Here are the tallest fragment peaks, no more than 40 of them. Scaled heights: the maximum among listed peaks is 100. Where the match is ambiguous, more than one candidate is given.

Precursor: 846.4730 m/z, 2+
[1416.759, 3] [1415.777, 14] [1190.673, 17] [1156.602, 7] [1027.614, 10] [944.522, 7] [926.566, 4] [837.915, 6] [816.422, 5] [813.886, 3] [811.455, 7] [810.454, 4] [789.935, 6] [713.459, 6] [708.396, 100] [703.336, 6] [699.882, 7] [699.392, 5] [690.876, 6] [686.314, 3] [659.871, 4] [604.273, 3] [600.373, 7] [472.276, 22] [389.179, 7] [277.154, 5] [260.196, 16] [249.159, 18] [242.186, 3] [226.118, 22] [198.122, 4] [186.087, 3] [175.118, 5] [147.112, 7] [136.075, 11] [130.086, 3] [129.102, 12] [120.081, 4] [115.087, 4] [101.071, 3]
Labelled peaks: 147.112 -> y1; 260.196 -> y2; 472.276 -> y4; 600.373 -> y5; 713.459 -> y6; 926.566 -> y8; 1027.614 -> y9; 1190.673 -> y10; 659.871 -> y11++; 1415.777 -> y12; 708.396 -> y12++; 789.935 -> y13++; 277.154 -> b2; 129.102 -> y1-H2O; 130.086 -> y1-NH3; 242.186 -> y2-H2O; 699.392 -> y12-H2O++; 699.882 -> y12-NH3++; 249.159 -> a2; 198.122 -> PQ-CO internal; 226.118 -> PQ internal; 389.179 -> YPQ internal; 604.273 -> PQYTN internal; 703.336 -> PQYTNV internal; 101.071 -> imm. Q; 136.075 -> imm. Y
Best match: LYPQYTNVLKPDLK - very high
Molecular formula: C80H126N18O22
Calculated monoisotopic mass: 1690.9294 Da
Error: +1.2 ppm
Explained intensity: 82%
Precursor neutral mass: 1690.931 Da
Order taken from the database: N7-V8, P11-D12

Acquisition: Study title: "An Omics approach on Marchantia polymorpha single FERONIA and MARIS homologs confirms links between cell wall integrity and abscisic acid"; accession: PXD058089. The sample under study is from Marchantia polymorpha. Experimental condition: run type: fraction series; material: thallus with rhizoids; pooled conditions: Tak-1, Tak-2, Mpfer-1, Mpmri-1; extract: strong cation exchange fractionation; fraction: SCX fraction 7. Protein cleavage by trypsin. Fragment spectra were generated by HCD and measured on Q Exactive Plus.